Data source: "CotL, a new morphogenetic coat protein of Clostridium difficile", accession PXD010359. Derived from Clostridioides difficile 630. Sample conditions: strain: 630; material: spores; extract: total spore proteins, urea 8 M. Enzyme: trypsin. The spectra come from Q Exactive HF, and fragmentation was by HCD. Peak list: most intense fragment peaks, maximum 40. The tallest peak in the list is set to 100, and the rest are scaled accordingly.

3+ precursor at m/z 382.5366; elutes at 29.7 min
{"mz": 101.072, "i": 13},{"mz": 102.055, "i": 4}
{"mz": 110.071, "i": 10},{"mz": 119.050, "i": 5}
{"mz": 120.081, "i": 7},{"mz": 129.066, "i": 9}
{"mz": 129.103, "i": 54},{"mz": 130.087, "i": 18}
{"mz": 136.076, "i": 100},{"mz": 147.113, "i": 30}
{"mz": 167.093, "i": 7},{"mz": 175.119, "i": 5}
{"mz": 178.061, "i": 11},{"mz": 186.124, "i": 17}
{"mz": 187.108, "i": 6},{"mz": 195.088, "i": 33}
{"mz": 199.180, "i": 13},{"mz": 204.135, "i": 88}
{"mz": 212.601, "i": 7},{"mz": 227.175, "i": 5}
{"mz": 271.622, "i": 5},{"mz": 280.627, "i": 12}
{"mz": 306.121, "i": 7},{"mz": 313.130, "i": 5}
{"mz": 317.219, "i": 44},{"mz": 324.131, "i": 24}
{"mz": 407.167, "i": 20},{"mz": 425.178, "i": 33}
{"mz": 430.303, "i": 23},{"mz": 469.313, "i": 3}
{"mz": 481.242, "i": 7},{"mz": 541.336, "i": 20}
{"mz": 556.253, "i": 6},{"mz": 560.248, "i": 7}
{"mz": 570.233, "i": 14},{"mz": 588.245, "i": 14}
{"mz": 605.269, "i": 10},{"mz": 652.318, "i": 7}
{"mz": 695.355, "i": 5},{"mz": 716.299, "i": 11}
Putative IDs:
  GHETYQIIGK, very strong
Monoisotopic mass: 1144.5877 Da; Precursor error: +0.3 ppm; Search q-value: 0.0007; Source protein: UDP-N-acetylmuramoyl-L-alanyl-D-glutamate--2,6-diaminopimelate ligase (murE, Q182Z8); Protein positions: 457-466; Observed mass: 1144.588 Da; Order not fixed by the main ion series: G1-H2
What each peak is: 147.113 (y1) | 204.135 (y2) | 317.219 (y3) | 430.303 (y4) | 195.088 (b2) | 324.131 (b3) | 425.178 (b4) | 588.245 (b5) | 716.299 (b6) | 129.103 (y1-H2O) | 130.087 (y1-NH3) | 186.124 (y2-H2O) | 187.108 (y2-NH3) | 541.336 (y5-NH3) | 306.121 (b3-H2O) | 407.167 (b4-H2O) | 570.233 (b5-H2O) | 167.093 (a2) | 560.248 (a5) | 199.180 (int II-CO) | 227.175 (int II) | 101.072 (imm Q) | 102.055 (imm E) | 110.071 (imm H) | 136.076 (imm Y)